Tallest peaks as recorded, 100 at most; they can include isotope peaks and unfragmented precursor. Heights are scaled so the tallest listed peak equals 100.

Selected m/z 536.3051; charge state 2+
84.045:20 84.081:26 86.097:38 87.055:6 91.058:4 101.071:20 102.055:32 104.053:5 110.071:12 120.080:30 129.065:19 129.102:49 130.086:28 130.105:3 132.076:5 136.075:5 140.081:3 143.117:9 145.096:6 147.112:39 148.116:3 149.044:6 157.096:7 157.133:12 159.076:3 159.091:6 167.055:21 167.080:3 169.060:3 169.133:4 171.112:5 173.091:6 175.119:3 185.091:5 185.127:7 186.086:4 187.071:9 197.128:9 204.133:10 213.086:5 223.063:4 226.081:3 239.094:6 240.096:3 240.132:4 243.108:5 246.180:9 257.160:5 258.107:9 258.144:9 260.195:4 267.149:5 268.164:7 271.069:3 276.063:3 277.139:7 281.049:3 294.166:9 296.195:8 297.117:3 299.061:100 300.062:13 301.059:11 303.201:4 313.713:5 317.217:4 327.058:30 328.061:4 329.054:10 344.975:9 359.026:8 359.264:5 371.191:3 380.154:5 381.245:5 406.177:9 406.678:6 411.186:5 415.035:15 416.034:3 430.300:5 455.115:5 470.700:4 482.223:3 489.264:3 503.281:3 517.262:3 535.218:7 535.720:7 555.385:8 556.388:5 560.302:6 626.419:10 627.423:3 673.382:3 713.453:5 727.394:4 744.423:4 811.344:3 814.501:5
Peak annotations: imm(E-H2O) at 84.045 | imm(K-NH3) at 84.081 | imm(L/I) at 86.097 | a2 at 101.071 | imm(E) at 102.055 | b2 at 129.065 | y1-H2O at 129.102 | y1-NH3 at 130.086 | y1-H2O isotope at 130.105 | y1 at 147.112 | y1 isotope at 148.116 | y2 at 246.180 | b3 at 258.107 | internal-PVA at 268.164 | y6++ at 313.713 | y3 at 359.264 | internal-PVAL at 381.245 | y4 at 430.300 | y6 at 626.419 | y6 isotope at 627.423 | y7 at 713.453 | y8 at 814.501
Call: AGETSPVALVK
Chance of being right: 99%
Formula: C47H82N12O16; Precursor error: -1.4 ppm; Bond coverage: 8 of 10; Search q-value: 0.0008; Precursor neutral mass: 1070.596 Da; Order not shown by the fragments: A1-G2, P6-V7

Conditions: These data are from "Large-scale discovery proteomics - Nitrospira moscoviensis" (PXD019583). The sample derives from Nitrospira moscoviensis. The sample: run type: fraction series; strain: M-1; genome: NZ_CP011801.1; material: cells; medium: NOB mineral salts medium with nitrite; setting: membrane bioreactor, steady state; extract: soluble protein fraction, high pH reversed-phase fractionated; fraction: high pH fraction 3. Protein digestion was performed with trypsin. Measured on Q Exactive.